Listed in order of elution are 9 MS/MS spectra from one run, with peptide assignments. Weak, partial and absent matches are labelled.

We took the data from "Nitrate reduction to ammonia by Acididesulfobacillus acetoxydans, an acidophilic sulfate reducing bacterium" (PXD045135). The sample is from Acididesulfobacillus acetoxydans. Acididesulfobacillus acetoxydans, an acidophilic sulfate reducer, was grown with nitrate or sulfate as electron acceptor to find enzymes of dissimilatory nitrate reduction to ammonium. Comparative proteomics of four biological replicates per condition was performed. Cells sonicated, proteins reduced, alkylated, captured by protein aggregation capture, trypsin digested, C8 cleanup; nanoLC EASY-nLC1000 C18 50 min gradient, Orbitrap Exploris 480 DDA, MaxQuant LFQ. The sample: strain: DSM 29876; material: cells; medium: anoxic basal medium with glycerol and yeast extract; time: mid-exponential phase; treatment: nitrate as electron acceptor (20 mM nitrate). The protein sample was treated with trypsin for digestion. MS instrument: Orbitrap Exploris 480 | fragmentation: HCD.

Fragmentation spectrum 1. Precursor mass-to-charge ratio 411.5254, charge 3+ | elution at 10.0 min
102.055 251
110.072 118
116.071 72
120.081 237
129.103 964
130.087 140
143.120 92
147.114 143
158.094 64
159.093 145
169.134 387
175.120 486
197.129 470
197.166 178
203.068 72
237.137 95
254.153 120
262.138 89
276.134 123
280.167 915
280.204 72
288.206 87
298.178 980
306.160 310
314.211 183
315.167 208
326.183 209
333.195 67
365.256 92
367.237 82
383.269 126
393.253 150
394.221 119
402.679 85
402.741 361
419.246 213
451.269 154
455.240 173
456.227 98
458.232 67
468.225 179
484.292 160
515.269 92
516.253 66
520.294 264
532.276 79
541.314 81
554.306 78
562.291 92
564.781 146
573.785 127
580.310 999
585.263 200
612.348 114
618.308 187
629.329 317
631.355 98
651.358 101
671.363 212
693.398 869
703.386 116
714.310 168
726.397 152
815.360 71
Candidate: TSHAAM(ox)PGMWK
Reliability: very likely
Matched intensity: 14%
Precursor neutral mass: 1231.554 Da
Explained peaks:
ion	m/z
immonium H	110.072
y1-H2O	129.103
y1-NH3	130.087
y1	147.114
immonium W	159.093
y2	333.195
b5	468.225
y5	618.308

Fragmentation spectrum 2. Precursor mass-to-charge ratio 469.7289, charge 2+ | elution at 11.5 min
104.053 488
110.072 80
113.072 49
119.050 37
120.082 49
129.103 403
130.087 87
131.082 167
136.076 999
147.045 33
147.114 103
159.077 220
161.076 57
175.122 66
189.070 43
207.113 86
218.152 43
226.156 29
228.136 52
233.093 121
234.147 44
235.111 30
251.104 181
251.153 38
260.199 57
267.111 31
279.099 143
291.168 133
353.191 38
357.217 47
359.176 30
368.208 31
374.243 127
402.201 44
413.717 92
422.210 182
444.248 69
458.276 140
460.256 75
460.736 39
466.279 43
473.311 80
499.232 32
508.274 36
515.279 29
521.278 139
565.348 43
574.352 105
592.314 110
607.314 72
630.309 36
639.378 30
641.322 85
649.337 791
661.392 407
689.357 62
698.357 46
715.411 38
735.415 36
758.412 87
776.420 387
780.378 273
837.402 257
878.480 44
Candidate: TGMGAVMGSK
Reliability: near certain
Matched intensity: 44%
Precursor neutral mass: 937.443 Da
Explained peaks:
ion	m/z
immonium M	104.053
y1-H2O	129.103
y1-NH3	130.087
a2	131.082
y1	147.114
b2	159.077
int GAV	228.136
y2	234.147
y3	291.168
int MGAV	359.176
y4	422.210
b6-H2O	499.232
y5	521.278
y6	592.314
y7	649.337
y8	780.378
y9	837.402

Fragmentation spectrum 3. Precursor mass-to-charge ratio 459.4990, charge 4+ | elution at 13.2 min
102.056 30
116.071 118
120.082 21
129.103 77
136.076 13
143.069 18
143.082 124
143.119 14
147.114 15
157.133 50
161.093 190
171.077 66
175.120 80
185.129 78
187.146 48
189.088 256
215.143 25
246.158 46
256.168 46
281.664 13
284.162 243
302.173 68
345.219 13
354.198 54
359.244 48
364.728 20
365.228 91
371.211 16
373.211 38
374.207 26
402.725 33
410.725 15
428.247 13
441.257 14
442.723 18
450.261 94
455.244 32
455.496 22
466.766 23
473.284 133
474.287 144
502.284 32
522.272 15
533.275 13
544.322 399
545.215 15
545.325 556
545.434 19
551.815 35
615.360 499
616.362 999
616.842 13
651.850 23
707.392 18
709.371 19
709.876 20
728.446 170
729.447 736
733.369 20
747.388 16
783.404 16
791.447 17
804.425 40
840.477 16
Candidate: KAAFDAEVAKATAEKER
Reliability: very likely
Matched intensity: 6%
Precursor neutral mass: 1833.967 Da
Explained peaks:
ion	m/z
immonium E	102.056
immonium F	120.082
y1	175.120
p-NH3++++	455.244
p-NH3++++ M+1	455.496
y8++	466.766
y9++	502.284
y14+++	522.272
b5	533.275
y10++	551.815
y13++	709.371
y13++ M+1	709.876
y7	804.425
Probable second peptide in the scan: STLAANLAR [z=2] - b2 189.088, y2 246.158, b3 302.173, y3 359.244, b4 373.211, y4 473.284, y5 544.322, y6 615.360, y7 728.446

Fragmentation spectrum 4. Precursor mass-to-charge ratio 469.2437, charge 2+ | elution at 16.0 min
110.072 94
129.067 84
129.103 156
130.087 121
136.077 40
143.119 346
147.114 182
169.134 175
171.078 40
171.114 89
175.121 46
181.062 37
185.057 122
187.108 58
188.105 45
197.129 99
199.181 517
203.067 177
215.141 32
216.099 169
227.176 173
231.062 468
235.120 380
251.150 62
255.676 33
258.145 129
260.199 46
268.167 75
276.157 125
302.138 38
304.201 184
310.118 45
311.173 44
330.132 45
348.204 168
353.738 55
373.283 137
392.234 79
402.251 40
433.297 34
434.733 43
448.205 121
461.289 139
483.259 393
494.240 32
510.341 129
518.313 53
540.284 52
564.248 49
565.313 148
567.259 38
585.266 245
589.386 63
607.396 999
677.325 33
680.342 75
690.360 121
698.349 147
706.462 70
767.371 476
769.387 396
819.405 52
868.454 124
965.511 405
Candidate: AVSDYLNR
Reliability: very likely
Matched intensity: 15%
Precursor neutral mass: 936.473 Da
Explained peaks:
ion	m/z
immonium Y	136.077
a2	143.119
b2	171.114
y1	175.121
b3	258.145
y3	402.251
y4	565.313
y5	680.342
y6	767.371
Probable second peptide in the scan: DDVPHLLK [z=2] - y1 147.114, b2 231.062, y2 260.199, b3 330.132, y3 373.283, y4 510.341, b5 564.248, y5 607.396, y6 706.462

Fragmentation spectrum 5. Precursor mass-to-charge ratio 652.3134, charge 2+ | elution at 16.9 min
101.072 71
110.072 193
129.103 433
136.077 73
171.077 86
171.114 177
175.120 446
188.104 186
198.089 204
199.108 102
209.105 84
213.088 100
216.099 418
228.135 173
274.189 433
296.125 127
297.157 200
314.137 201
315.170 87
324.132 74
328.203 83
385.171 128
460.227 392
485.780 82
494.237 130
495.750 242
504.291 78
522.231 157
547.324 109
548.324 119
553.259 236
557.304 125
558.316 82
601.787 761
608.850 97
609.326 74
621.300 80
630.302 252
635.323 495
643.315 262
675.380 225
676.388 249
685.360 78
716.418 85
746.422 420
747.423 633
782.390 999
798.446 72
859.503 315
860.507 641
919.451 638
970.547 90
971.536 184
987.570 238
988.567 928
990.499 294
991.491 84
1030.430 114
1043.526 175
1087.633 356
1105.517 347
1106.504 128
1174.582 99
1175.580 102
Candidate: TPDAHFMTEVR
Reliability: near certain
Matched intensity: 46%
Precursor neutral mass: 1302.612 Da
Explained peaks:
ion	m/z
immonium H	110.072
a2	171.114
y1	175.120
b2	199.108
int AH	209.105
int PD	213.088
y2	274.189
b3-H2O	296.125
b3	314.137
int DAH	324.132
b4	385.171
y7++	460.227
a5	494.237
y8++	495.750
b5	522.231
y9++	553.259
y10++	601.787
y5	635.323
p-H2O++	643.315
y6	782.390
y7	919.451
y8	990.499
b9	1030.430
y9	1105.517
Probable second peptide in the scan: NTVQLAQTTGLR [z=2] - b2 216.099, b3 315.170, y5 547.324, y6 675.380, y7 746.422, y8 859.503

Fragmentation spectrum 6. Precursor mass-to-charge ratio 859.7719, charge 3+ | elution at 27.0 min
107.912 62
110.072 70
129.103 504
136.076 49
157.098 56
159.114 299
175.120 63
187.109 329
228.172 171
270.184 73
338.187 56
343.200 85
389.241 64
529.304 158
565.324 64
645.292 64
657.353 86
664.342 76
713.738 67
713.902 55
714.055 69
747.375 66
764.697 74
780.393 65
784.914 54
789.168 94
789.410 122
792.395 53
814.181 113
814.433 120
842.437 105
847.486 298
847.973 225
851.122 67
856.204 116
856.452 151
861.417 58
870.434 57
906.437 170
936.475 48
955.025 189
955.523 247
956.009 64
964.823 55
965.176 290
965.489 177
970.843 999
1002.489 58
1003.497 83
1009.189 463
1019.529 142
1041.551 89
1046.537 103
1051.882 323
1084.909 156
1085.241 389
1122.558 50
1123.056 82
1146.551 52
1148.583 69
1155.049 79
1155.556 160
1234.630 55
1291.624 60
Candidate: VGLPWEKDTLM(ox)GSQINQM(ox)QLEK
Reliability: very likely
Matched intensity: 18%
Precursor neutral mass: 2576.294 Da
Explained peaks:
ion	m/z
a2	129.103
b2	157.098
b3	270.184
y3	389.241
y5	664.342
y6	792.395
y7-CH4SO	842.437
y7	906.437
y8-CH4SO	955.523
y8-NH3	1002.489
y8	1019.529
y10	1234.630
y11	1291.624

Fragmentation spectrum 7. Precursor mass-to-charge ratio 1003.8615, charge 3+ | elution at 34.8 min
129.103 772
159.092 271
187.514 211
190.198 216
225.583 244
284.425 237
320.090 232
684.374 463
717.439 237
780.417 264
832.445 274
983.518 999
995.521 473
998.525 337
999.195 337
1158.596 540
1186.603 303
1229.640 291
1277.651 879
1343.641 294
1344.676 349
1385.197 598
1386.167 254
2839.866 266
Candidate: LKSQPDDVTLKEQLANAYYDLGVTATR
Reliability: toss-up
Precursor neutral mass: 3008.563 Da
Explained peaks:
ion	m/z
y7	717.439
y8	832.445
y9	995.521
y10	1158.596
y11	1229.640
y12	1343.641

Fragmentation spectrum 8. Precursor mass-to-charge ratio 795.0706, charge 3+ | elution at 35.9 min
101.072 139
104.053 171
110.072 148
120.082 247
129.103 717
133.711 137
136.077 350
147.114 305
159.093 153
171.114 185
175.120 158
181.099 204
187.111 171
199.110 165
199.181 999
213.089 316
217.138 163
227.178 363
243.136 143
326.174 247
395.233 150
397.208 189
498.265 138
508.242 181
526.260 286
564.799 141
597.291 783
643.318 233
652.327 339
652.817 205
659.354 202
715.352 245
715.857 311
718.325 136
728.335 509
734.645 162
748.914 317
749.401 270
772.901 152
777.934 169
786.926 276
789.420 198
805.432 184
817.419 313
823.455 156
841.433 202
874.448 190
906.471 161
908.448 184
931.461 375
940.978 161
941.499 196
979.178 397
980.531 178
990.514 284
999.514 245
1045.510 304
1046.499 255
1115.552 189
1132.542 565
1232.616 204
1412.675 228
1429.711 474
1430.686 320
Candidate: IIPDLAEAMPTVSNNGTTYTFK
Reliability: very likely
Matched intensity: 45%
Precursor neutral mass: 2382.190 Da
Explained peaks:
ion	m/z
immonium M	104.053
immonium F	120.082
y1-H2O	129.103
immonium Y	136.077
y1	147.114
a2	199.181
b2	227.178
int IPD	326.174
y3	395.233
int PDLAEA	597.291
y5	659.354
y13++	715.352
y13++ M+1	715.857
y7	817.419
b8	823.455
y8	931.461
y9	1045.510
y10	1132.542
y13-NH3	1412.675
y13	1429.711

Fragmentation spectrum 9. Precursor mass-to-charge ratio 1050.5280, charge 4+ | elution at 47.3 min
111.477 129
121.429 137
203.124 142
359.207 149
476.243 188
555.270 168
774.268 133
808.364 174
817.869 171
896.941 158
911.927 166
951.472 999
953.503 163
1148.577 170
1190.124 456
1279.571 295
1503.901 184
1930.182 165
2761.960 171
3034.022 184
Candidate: MVEADLGGSRGQAFTNWPGTFQGSLTEILALPLADNHER
Reliability: toss-up
Precursor neutral mass: 4198.083 Da
Explained peaks:
ion	m/z
a2	203.124
y8++	476.243
y4	555.270
y8	951.472
y22++	1190.124